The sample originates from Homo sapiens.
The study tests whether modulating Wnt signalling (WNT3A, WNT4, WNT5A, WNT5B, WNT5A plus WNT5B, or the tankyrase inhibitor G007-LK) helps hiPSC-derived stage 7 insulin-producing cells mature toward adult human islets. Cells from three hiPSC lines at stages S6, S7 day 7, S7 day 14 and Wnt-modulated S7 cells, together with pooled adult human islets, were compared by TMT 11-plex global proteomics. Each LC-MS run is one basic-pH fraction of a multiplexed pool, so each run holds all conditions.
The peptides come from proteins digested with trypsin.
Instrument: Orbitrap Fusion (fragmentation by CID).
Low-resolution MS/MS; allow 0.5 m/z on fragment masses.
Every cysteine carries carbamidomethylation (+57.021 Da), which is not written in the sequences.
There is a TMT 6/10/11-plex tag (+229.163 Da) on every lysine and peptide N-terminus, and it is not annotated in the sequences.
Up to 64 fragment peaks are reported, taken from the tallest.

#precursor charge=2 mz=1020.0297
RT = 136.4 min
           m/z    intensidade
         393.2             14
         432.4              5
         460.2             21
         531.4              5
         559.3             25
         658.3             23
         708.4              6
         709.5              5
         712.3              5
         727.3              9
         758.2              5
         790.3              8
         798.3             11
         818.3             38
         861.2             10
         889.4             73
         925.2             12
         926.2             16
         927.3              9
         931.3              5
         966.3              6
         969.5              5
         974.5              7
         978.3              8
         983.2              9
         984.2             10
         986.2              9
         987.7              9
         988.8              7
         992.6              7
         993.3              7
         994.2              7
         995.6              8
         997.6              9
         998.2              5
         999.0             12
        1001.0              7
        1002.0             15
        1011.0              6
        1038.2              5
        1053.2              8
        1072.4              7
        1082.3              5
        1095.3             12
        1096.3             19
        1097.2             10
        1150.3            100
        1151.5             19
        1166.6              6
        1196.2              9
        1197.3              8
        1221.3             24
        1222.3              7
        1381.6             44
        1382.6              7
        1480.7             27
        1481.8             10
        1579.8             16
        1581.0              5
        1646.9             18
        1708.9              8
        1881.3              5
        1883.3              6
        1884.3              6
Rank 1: TEVVCAPPTAYIDFAR
Chance of being right: 0.99
Modified residues: only the fixed ones
Formula: C89[13C]4H144N21[15N]O27S
Precursor error: +2.5 ppm
Bonds covered: 8 of 15
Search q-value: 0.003
Taxon: Homo sapiens
Precursor neutral mass: 2038.045 Da
Order not fixed by the main ion series: P8-D13, F14-R16
Labelled peaks: 393.2 (y3), 1150.3 (y10), 1221.3 (y11), 1381.6 (y12), 1480.7 (y13), 1579.8 (y14), 1708.9 (y15), 460.2 (b2), 559.3 (b3), 658.3 (b4), 818.3 (b5), 889.4 (b6), 986.2 (b7), 1646.9 (b13), 969.5 (b7-NH3), 1166.6 (b9-H2O), 432.4 (a2), 531.4 (a3), 861.2 (a6), 1011.0 (precursor-H2O^2), 1222.3 (y11 isotope), 1382.6 (y12 isotope), 1481.8 (y13 isotope), 1581.0 (y14 isotope)